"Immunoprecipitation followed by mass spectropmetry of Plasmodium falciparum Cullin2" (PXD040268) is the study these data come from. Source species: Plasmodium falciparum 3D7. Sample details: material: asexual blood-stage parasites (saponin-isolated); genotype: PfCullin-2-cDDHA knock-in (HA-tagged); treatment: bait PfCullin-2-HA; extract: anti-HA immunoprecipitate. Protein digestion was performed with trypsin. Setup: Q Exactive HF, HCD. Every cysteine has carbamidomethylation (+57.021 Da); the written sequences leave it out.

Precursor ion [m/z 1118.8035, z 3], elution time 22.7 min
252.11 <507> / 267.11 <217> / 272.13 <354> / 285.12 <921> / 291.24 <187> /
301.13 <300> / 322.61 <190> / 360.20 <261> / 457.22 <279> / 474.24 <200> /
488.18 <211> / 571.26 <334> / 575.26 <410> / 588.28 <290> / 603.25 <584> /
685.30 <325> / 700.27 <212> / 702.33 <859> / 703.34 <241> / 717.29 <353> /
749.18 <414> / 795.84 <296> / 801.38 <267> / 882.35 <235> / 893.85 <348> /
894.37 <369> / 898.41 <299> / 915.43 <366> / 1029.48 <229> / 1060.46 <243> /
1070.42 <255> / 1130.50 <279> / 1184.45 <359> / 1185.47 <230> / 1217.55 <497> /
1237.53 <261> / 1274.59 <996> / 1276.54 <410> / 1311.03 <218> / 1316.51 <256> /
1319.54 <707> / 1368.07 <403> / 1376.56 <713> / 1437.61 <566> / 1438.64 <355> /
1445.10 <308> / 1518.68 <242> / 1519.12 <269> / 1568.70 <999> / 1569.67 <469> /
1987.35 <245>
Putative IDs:
- NSTYHNSTSNMNINADMYGSTNNVNNNANR with a sodium ion in place of a proton (+21.982 Da) (unlocalised), 0.40
Neutral mass: 3353.389 Da
Peak identities:
- y3 +ANR, 360.20
- y4 +N, 474.24
- y5 +N, 588.28
- y6 +N, 702.33
- y7 +V, 801.38
- y8 +N, 915.43
- y9 +N, 1029.48
- y11 +ST, 1217.55
- y12 +G, 1274.59
- y14 +MY, 1568.70
- y24++, 1319.54
- y25++ +N, 1376.56
- y26++ +H, 1445.10
- b5, 603.25
- b6 +N, 717.29
- b16++, 893.85
- y2-NH3, 272.13
- y4-NH3, 457.22
- y5-NH3, 571.26
- y6-NH3, 685.30
- y8-NH3, 898.41
- y24-NH3++, 1311.03
- y25-NH3++, 1368.07
- b3-H2O, 285.12
- b6-NH3, 700.27
- a5, 575.26
- int(HN), 252.11
- int(YH), 301.13